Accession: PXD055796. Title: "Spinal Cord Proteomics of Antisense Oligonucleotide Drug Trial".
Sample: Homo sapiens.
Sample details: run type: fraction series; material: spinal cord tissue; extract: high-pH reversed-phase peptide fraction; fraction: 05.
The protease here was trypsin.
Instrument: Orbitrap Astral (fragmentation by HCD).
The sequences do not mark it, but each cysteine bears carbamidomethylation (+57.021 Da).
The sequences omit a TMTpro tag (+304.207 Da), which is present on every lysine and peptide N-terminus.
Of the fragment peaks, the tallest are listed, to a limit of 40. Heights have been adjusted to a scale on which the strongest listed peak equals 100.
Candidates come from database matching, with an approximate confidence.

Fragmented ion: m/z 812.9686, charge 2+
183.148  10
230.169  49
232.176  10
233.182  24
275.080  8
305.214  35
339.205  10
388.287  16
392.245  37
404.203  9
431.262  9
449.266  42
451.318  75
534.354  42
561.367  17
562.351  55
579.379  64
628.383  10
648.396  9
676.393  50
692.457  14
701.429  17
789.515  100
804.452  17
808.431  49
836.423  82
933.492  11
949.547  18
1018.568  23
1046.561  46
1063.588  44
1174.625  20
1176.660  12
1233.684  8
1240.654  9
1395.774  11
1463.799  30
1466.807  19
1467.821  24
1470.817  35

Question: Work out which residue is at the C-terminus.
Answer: The residue is lysine (K).

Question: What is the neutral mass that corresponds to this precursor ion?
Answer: 1623.923 Da. Working: subtract the proton mass 1.00728 from the m/z, then multiply by 2.

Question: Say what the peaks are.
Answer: 451.318: y1 +K, 579.379: y2 +Q, 692.457: y3 +I, 789.515: y4 +P, 949.547: y5 +C, 1063.588: y6 +N, 1176.660: y7 +I, 1233.684: y8 +G, 392.245: b1 +S, 449.266: b2 +G, 562.351: b3 +I, 676.393: b4 +N, 836.423: b5 +C, 1046.561: b7 +PI, 1174.625: b8 +Q, 561.367: y2-H2O, 431.262: b2-H2O, 534.354: a3, 648.396: a4, 808.431: a5, 1018.568: a7, 804.452: precursor-NH3++, 275.080: int. NC, 305.214: tag ion

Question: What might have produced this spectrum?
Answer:
#1 SGINCPIQK (almost certain, 99%)

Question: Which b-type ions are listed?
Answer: b1, b2, b3, b4, b5, b7 and b8.